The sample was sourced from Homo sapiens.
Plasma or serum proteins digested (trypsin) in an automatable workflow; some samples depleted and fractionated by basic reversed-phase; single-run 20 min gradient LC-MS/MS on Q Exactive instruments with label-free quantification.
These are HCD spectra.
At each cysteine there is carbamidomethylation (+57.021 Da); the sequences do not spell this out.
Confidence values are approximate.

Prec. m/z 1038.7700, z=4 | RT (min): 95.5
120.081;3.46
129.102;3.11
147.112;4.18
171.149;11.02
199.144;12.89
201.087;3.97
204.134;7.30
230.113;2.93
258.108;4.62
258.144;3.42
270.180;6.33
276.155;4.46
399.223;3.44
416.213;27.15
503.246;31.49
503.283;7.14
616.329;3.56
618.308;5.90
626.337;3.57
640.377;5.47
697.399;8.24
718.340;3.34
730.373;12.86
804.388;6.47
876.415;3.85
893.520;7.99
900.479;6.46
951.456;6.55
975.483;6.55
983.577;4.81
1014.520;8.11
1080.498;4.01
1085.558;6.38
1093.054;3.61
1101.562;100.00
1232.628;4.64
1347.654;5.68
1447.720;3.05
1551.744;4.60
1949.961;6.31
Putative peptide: N[Deamidated]LKLLDNWDSVTSTFSKLREQLGPVTQEFWDNLEK (30%) / NLKLLDN[Deamidated]WDSVTSTFSKLREQLGPVTQEFWDNLEK (15%) / NLKLLDNWDSVTSTFSKLREQLGPVTQEFWDNLEK selected as M+1 (5%)
Measured neutral mass: 4151.051 Da
Annotated peaks for the first candidate:
147.11,y1
276.16,y2
503.28,y4
618.31,y5
804.39,y6
951.46,y7
1080.50,y8
1101.56,y18++
129.10,y1-H2O
258.14,y2-H2O
1093.05,y18-NH3++
230.11,internal TQ
258.11,internal EQ
120.08,immonium F